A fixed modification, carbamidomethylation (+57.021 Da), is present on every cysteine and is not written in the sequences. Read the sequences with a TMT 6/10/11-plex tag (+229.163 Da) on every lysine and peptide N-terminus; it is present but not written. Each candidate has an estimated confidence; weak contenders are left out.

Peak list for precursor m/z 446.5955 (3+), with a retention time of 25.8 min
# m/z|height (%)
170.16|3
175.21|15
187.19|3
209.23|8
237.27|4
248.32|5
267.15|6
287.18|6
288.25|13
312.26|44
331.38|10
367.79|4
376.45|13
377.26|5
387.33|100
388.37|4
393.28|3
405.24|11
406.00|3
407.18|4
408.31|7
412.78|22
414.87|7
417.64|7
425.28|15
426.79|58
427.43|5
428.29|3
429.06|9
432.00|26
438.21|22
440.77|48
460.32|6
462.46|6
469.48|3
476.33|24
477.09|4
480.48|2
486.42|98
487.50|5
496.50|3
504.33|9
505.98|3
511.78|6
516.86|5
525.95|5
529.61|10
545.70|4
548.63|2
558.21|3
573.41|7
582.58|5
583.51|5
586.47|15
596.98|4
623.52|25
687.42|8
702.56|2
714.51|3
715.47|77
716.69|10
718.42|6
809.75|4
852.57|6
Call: TPTGEHVVLR 99%
Mods: only the fixed ones
Monoisotopic mass: 1336.7666 Da
Mass error: -1.4 ppm
Intensity explained: 66%
Species: Mus musculus
Stretches of unproven order: P2-T3
Annotation:
| m/z | ion |
|---|---|
| 175.21 | y1 |
| 288.25 | y2 |
| 312.26 | y5(2+) |
| 331.38 | b1 |
| 387.33 | y3 |
| 388.37 | y3+i |
| 405.24 | y7(2+) |
| 426.79 | b6(2+) |
| 440.77 | parent-H2O(3+) |
| 476.33 | b7(2+) |
| 486.42 | y4 |
| 487.50 | y4+i |
| 504.33 | y9(2+) |
| 525.95 | b8(2+) |
| 582.58 | b9(2+) |
| 586.47 | b4 |
| 623.52 | y5 |
| 715.47 | b5 |
| 852.57 | b6 |

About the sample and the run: organism=Mus musculus. Sample conditions: strain: Diversity Outbred; material: heart; mixed in run: 10 mice of ages 6, 12 and 18 months, both sexes. The digest was prepared with trypsin. Acquisition: CID on Orbitrap Fusion. Fragment masses are of low resolution, good to about 0.5 m/z.